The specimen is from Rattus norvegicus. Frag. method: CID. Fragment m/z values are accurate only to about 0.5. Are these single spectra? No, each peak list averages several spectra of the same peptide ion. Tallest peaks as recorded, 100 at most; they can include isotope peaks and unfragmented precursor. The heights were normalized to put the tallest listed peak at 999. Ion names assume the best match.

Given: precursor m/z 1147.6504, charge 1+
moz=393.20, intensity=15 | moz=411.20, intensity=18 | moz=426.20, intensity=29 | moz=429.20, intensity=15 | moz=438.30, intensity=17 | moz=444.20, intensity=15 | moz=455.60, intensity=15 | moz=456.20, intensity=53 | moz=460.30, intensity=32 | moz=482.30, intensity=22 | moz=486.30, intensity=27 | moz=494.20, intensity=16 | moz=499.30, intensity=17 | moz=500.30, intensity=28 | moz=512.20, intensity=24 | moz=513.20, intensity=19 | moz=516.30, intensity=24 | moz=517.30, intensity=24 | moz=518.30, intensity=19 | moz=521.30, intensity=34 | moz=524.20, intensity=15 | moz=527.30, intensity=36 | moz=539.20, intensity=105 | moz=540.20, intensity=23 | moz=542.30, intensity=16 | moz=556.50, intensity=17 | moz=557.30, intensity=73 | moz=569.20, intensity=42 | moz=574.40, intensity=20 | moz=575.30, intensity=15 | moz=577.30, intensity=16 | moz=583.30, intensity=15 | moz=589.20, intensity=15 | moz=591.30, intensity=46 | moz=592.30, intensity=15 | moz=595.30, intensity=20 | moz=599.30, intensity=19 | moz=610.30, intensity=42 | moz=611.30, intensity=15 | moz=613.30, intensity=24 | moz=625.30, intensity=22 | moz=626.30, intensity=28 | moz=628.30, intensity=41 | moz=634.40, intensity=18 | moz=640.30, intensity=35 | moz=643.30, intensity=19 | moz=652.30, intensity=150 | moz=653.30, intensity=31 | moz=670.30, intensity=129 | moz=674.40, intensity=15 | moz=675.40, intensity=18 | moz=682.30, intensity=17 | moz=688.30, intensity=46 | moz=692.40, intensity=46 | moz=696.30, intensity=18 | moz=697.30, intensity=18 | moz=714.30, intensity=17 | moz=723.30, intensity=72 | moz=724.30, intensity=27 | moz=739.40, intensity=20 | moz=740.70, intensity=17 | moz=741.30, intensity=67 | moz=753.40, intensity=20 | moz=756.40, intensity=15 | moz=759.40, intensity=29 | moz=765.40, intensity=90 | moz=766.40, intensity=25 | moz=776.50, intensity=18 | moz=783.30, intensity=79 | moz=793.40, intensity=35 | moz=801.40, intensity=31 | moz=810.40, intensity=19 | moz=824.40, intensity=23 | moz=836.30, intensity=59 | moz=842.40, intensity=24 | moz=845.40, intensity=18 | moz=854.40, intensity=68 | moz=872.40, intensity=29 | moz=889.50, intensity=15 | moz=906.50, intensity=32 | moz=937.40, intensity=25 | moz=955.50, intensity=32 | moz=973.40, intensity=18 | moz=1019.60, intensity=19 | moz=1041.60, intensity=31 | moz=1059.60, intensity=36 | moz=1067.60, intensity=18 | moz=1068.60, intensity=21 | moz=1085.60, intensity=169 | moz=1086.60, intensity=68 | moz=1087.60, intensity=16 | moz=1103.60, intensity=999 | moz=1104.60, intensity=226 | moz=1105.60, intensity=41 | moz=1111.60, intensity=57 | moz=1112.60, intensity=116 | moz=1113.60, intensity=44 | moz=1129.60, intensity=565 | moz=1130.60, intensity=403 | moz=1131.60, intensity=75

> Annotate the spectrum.
539.20 = b6-H2O | 670.30 = b7-H2O | 1129.60 = prec-H2O | 540.20 = b6-H2O iso1

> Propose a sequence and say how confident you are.
GAILTTMLATR 99%

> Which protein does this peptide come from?
Calcium/calmodulin-dependent protein kinase type II subunit alpha (Camk2a, P11275), residues 301 to 311; the same sequence is also encoded elsewhere (other genes: 2).